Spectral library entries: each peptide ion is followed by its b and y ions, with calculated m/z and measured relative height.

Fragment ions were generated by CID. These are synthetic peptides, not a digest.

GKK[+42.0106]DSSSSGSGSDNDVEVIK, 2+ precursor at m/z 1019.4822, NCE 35
	356.229 = 9% (b3)
	359.265 = 12% (y3)
	471.256 = 44% (b4)
	488.308 = 38% (y4)
	510.733 = 4% (b11^2+)
	538.267 = 2% (y10^2+)
	554.249 = 4% (b12^2+)
	558.288 = 20% (b5)
	581.783 = 5% (y11^2+)
	587.376 = 61% (y5)
	610.294 = 6% (y12^2+)
	611.763 = 2% (b13^2+)
	645.320 = 21% (b6)
	668.784 = 11% (b14^2+)
	697.326 = 6% (y14^2+)
	702.403 = 16% (y6)
	726.298 = 9% (b15^2+)
	732.352 = 23% (b7)
	740.842 = 1% (y15^2+)
	775.832 = 5% (b16^2+)
	784.358 = 80% (y16^2+)
	816.446 = 100% (y7)
	819.384 = 29% (b8)
	840.353 = 27% (b17^2+)
	876.406 = 25% (b9)
	889.887 = 18% (b18^2+)
	926.924 = 24% (y18^2+)
	931.473 = 27% (y8)
	946.429 = 36% (b19^2+)
	963.438 = 29% (b10)
	990.971 = 13% (y19^2+)
	1020.459 = 2% (b11)
	1075.527 = 68% (y10)
	1107.491 = 23% (b12)
	1162.559 = 42% (y11)
	1219.580 = 82% (y12)
	1222.518 = 88% (b13)
	1306.612 = 78% (y13)
	1336.561 = 18% (b14)
	1393.644 = 72% (y14)
	1451.588 = 93% (b15)
	1480.676 = 32% (y15)
	1550.656 = 48% (b16)
	1567.708 = 90% (y16)
	1679.699 = 36% (b17)
	1682.735 = 50% (y17)
	1778.767 = 45% (b18)
	1852.841 = 11% (y18)
	1891.852 = 10% (b19)

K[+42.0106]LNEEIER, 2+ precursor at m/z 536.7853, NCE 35
	175.119 = 4% (y1)
	284.197 = 21% (b2)
	304.162 = 14% (y2)
	398.240 = 10% (b3)
	417.246 = 12% (y3)
	527.282 = 20% (b4)
	546.288 = 11% (y4)
	656.325 = 5% (b5)
	675.331 = 17% (y5)
	769.409 = 5% (b6)
	789.374 = 100% (y6)
	898.452 = 4% (b7)
	902.458 = 6% (y7)

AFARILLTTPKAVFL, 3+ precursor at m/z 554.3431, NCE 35
	279.170 = 6% (y2)
	280.171 = 1% (b5^2+)
	337.715 = 2% (y6^2+)
	393.255 = 2% (b7^2+)
	443.779 = 1% (b8^2+)
	494.303 = 4% (b9^2+)
	495.305 = 1% (y9^2+)
	542.829 = 14% (b10^2+)
	642.395 = 1% (b12^2+)
	672.419 = 2% (b6)
	674.424 = 9% (y6)
	691.930 = 40% (b13^2+)
	765.464 = 100% (b14^2+)
	775.471 = 1% (y7)
	785.503 = 3% (b7)
	876.519 = 1% (y8)
	886.551 = 3% (b8)
	987.599 = 4% (b9)

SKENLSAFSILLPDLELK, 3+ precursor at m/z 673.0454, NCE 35
	216.134 = 1% (b2)
	260.197 = 1% (y2)
	357.705 = 5% (y6^2+)
	414.247 = 5% (y7^2+)
	470.789 = 2% (y8^2+)
	482.740 = 2% (b9^2+)
	502.324 = 1% (y4)
	527.331 = 2% (y9^2+)
	539.282 = 13% (b10^2+)
	570.847 = 2% (y10^2+)
	572.304 = 4% (b5)
	595.824 = 21% (b11^2+)
	617.350 = 2% (y5)
	644.382 = 13% (y11^2+)
	652.366 = 72% (b12^2+)
	659.336 = 2% (b6)
	714.403 = 100% (y6)
	730.373 = 2% (b7)
	814.948 = 1% (b15^2+)
	827.487 = 40% (y7)
	877.441 = 3% (b8)
	879.470 = 4% (b16^2+)
	936.012 = 6% (b17^2+)
	940.571 = 24% (y8)
	964.473 = 3% (b9)
	965.548 = 2% (y17^2+)
	1053.655 = 1% (y9)
	1077.557 = 7% (b10)
	1190.642 = 6% (b11)
	1303.726 = 2% (b12)

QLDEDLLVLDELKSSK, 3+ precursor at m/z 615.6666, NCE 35
	225.140 = 8% (y4^2+)
	321.177 = 8% (y3)
	403.716 = 8% (y7^2+)
	449.272 = 3% (y4)
	460.258 = 16% (y8^2+)
	509.793 = 35% (y9^2+)
	566.335 = 19% (y10^2+)
	622.877 = 14% (y11^2+)
	680.390 = 65% (y12^2+)
	691.398 = 3% (y6)
	744.911 = 35% (y13^2+)
	802.425 = 100% (y14^2+)
	806.425 = 14% (y7)
	849.943 = 3% (b15^2+)
	858.967 = 5% (y15^2+)
	919.509 = 11% (y8)
	1018.578 = 3% (y9)

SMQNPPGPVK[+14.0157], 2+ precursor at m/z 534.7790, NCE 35
	161.128 = 3% (y1)
	219.080 = 6% (b2)
	260.197 = 2% (y2)
	304.692 = 4% (y6^2+)
	347.138 = 11% (b3)
	357.250 = 5% (y3)
	414.271 = 4% (y4)
	425.743 = 58% (y8^2+)
	461.181 = 54% (b4)
	491.263 = 3% (y9^2+)
	511.324 = 13% (y5)
	558.234 = 4% (b5)
	608.377 = 100% (y6)
	655.287 = 2% (b6)
	712.308 = 2% (b7)
	722.420 = 43% (y7)
	850.478 = 14% (y8)
	908.429 = 8% (b9)

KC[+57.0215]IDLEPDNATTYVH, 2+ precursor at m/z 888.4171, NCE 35
	289.133 = 2% (b2)
	402.217 = 3% (b3)
	403.196 = 2% (y7^2+)
	418.208 = 5% (y3)
	486.229 = 2% (b8^2+)
	509.235 = 2% (y9^2+)
	517.244 = 11% (b4)
	519.256 = 5% (y4)
	573.757 = 2% (y10^2+)
	578.769 = 2% (b10^2+)
	620.304 = 4% (y5)
	629.293 = 2% (b11^2+)
	630.328 = 11% (b5)
	687.812 = 4% (y12^2+)
	691.341 = 3% (y6)
	744.354 = 3% (y13^2+)
	759.371 = 59% (b6)
	761.348 = 5% (b13^2+)
	805.384 = 17% (y7)
	810.882 = 22% (b14^2+)
	824.370 = 24% (y14^2+)
	856.423 = 18% (b7)
	920.411 = 3% (y8)
	971.450 = 12% (b8)
	1017.464 = 100% (y9)
	1085.493 = 2% (b9)
	1146.506 = 18% (y10)
	1156.530 = 5% (b10)
	1257.578 = 5% (b11)
	1259.590 = 19% (y11)
	1358.626 = 5% (b12)
	1374.617 = 9% (y12)
	1487.701 = 7% (y13)
	1521.689 = 10% (b13)
	1620.757 = 38% (b14)
	1647.732 = 4% (y14)

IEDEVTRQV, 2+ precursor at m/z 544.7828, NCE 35
	243.134 = 20% (b2)
	246.145 = 8% (y2)
	358.161 = 17% (b3)
	402.246 = 14% (y3)
	422.214 = 5% (b7^2+)
	423.719 = 5% (y7^2+)
	486.243 = 100% (b8^2+)
	487.203 = 44% (b4)
	488.241 = 12% (y8^2+)
	503.294 = 41% (y4)
	586.272 = 14% (b5)
	602.362 = 16% (y5)
	687.320 = 5% (b6)
	731.405 = 6% (y6)
	843.421 = 23% (b7)
	846.432 = 48% (y7)
	971.479 = 3% (b8)
	975.474 = 3% (y8)

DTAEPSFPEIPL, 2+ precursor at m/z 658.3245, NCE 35
	229.155 = 21% (y2)
	288.119 = 2% (b3)
	342.239 = 3% (y3)
	417.162 = 22% (b4)
	471.281 = 2% (y4)
	514.214 = 3% (b5)
	568.334 = 96% (y5)
	601.246 = 17% (b6)
	715.403 = 4% (y6)
	748.315 = 100% (b7)
	802.435 = 1% (y7)
	845.368 = 2% (b8)
	899.487 = 51% (y8)
	974.410 = 4% (b9)
	1028.530 = 1% (y9)
	1087.494 = 50% (b10)
	1184.547 = 2% (b11)

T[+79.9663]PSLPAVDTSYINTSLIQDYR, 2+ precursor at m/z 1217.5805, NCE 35
	338.182 = 3% (y2)
	453.209 = 9% (y3)
	479.190 = 2% (b4)
	581.268 = 36% (y4)
	647.280 = 1% (b6)
	694.352 = 31% (y5)
	746.348 = 4% (b7)
	807.436 = 19% (y6)
	844.910 = 2% (y14^2+)
	861.375 = 4% (b8)
	894.468 = 37% (y7)
	929.963 = 2% (y16^2+)
	962.423 = 4% (b9)
	978.489 = 100% (y17^2+)
	995.516 = 27% (y8)
	1049.455 = 1% (b10)
	1078.547 = 11% (y19^2+)
	1109.559 = 82% (y9)
	1127.073 = 12% (y20^2+)
	1222.643 = 16% (y10)
	1325.602 = 3% (b12)
	1385.706 = 27% (y11)
	1439.645 = 1% (b13)
	1472.738 = 21% (y12)
	1540.693 = 2% (b14)
	1573.786 = 34% (y13)
	1688.813 = 43% (y14)
	1740.809 = 1% (b16)
	1787.881 = 13% (y15)
	1853.893 = 2% (b17)
	1858.918 = 2% (y16)
	1955.971 = 55% (y17)
	1981.952 = 3% (b18)

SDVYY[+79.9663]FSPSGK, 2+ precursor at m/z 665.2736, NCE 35
	203.066 = 2% (b2)
	204.134 = 2% (y2)
	291.166 = 4% (y3)
	302.135 = 23% (b3)
	388.219 = 49% (y4)
	465.198 = 13% (b4)
	475.251 = 27% (y5)
	514.710 = 30% (y8^2+)
	564.244 = 93% (y9^2+)
	621.758 = 5% (y10^2+)
	622.320 = 63% (y6)
	708.228 = 34% (b5)
	855.296 = 18% (b6)
	865.349 = 69% (y7)
	942.328 = 33% (b7)
	1028.412 = 100% (y8)
	1039.381 = 2% (b8)
	1126.413 = 4% (b9)
	1127.481 = 9% (y9)
	1183.434 = 3% (b10)